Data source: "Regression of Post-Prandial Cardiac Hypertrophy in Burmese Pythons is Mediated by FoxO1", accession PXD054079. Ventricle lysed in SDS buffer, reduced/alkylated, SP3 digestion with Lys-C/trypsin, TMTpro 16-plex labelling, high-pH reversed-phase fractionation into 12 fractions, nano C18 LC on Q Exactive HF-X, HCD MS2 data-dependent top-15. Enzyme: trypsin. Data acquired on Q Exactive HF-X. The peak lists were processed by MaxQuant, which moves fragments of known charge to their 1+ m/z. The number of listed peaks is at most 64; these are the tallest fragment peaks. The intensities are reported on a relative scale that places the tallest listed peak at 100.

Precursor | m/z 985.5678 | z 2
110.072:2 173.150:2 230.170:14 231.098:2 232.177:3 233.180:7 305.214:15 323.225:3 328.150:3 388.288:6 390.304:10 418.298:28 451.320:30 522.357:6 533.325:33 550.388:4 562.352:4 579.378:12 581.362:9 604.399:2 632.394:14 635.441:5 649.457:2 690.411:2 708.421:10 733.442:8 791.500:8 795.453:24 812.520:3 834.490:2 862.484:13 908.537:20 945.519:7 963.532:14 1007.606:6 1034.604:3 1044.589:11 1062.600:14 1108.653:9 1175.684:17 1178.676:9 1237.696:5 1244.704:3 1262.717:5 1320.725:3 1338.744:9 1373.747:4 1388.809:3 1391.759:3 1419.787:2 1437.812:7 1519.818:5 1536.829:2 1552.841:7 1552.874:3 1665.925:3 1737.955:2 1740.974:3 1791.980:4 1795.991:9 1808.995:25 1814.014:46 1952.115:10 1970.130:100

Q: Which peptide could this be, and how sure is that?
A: [TMTpro]-LDVTETVLSEQK[TMTpro]
Estimated confidence: 99%

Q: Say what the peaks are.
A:
231.098 internal-TE
305.214 cleaved tag
390.304 a1
418.298 b1
451.320 y1
533.325 b2
562.352 y2-NH3
579.378 y2
604.399 a3
632.394 b3
690.411 y3-H2O
708.421 y3
733.442 b4
795.453 y4
834.490 a5
862.484 b5
908.537 y5
945.519 b6-H2O
963.532 b6
1007.606 y6
1034.604 a7
1044.589 b7-H2O
1062.600 b7
1108.653 y7
1175.684 b8
1237.696 y8
1244.704 b9-H2O
1262.717 b9
1320.725 y9-H2O
1338.744 y9
1373.747 b10-H2O
1391.759 b10
1437.812 y10
1519.818 b11
1552.841 y11
1970.130 prec

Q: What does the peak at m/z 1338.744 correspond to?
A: You are looking at y9 at m/z 1338.744, which corresponds to the last 9 residues (TETVLSEQK), charge 1+.

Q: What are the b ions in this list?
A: b1, b2, b3, b4, b5, b6, b7, b8, b9, b10 and b11.